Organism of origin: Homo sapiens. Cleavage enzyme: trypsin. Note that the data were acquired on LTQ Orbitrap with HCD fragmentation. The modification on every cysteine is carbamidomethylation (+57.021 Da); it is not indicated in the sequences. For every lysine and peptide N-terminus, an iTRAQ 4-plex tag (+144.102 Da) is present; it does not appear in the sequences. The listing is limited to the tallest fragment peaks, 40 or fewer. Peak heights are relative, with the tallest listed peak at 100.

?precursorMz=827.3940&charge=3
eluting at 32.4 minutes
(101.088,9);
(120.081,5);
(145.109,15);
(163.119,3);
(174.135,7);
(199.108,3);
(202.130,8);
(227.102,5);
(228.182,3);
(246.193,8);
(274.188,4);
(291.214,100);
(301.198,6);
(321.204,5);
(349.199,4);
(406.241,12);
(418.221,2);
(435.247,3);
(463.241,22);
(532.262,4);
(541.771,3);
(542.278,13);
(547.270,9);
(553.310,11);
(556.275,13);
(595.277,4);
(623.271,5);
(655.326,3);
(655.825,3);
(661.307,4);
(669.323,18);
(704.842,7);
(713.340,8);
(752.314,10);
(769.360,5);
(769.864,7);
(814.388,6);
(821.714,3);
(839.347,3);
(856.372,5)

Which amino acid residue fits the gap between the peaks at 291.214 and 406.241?
The gap is 115.027, which matches aspartate (D), residue mass 115.027.

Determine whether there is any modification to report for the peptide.
Nope.

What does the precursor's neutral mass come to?
Evaluating 3 × (m/z − 1.00728) gives 2479.160 Da.

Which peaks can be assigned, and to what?
291.214 = y(1) +K, 406.241 = y(2) +D, 553.310 = y(3) +F, 713.340 = y(4) +C, 814.388 = y(5) +T, 202.130 = b(1) +G, 349.199 = b(2) +F, 463.241 = b(3) +N, 623.271 = b(4) +C, 752.314 = b(5) +E, 839.347 = b(6) +S, 556.275 = b(7)^2 +K, 669.323 = b(9)^2 +PE, 704.842 = b(10)^2 +A, 769.360 = b(11)^2 +E, 274.188 = y(1)-NH3, 547.270 = b(7)-H2O^2, 174.135 = a(1), 321.204 = a(2), 435.247 = a(3), 595.277 = a(4), 821.714 = precursor-NH3^3, 199.108 = int PE-CO, 227.102 = int PE, 120.081 = F immonium, 145.109 = cleaved tag, 769.864 = b(11)^2 iso1

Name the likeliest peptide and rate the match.
GFNCESKPEAEETCFDK (confidence 0.90)

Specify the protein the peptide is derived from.
Fibronectin (FN1, P02751), residues 84 to 100.

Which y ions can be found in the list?
y1, y2, y3, y4 and y5.

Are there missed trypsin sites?
The peptide contains none.